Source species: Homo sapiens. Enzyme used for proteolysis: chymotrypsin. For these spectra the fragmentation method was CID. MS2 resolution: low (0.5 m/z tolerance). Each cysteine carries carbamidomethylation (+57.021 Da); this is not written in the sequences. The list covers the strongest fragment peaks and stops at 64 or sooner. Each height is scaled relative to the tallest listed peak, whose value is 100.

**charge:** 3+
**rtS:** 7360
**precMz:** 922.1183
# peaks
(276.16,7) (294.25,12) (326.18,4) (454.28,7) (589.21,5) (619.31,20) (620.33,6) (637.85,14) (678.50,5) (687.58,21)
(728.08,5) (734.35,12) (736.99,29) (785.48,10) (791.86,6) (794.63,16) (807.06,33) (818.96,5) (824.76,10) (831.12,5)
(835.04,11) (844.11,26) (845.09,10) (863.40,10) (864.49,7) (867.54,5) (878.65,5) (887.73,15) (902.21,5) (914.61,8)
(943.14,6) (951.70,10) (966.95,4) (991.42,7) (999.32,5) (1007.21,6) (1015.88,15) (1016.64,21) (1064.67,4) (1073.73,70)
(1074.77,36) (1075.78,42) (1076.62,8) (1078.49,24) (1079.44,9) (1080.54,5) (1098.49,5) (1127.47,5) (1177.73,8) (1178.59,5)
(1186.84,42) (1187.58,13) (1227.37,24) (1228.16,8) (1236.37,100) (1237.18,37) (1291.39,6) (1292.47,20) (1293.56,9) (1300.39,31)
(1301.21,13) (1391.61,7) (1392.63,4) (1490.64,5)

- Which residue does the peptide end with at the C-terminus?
  Phenylalanine, i.e. F.

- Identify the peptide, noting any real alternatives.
  MISRTPEVTCVVVDVSQEDPEVQF
How sure: fairly confident

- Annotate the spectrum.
  y2-H2O: 276.16
y2: 294.25
b5: 589.21
y5: 619.31
y5 iso1: 620.33
b11++: 637.85
b12-H2O++: 678.50
b12++: 687.58
b13-H2O++: 728.08
y6: 734.35
b13++: 736.99
b14-H2O++: 785.48
b14++: 794.63
b15-H2O++: 835.04
b15++: 844.11
y7: 863.40
y7 iso1: 864.49
b16-H2O++: 878.65
b16++: 887.73
b8: 914.61
b17++: 951.70
y8: 991.42
b18-H2O++: 1007.21
b18++: 1015.88
b19-H2O++: 1064.67
b19++: 1073.73
y9: 1078.49
y9 iso1: 1079.44
b21++: 1186.84
b22-H2O++: 1227.37
b22++: 1236.37
y11: 1292.47
y11 iso1: 1293.56
b23++: 1300.39
y12: 1391.61
y12 iso1: 1392.63
y13: 1490.64

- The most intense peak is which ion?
  At m/z 1236.37 the ion is b22++, which denotes the first 22 residues (MISRTPEVTCVVVDVSQEDPEV), charge 2+.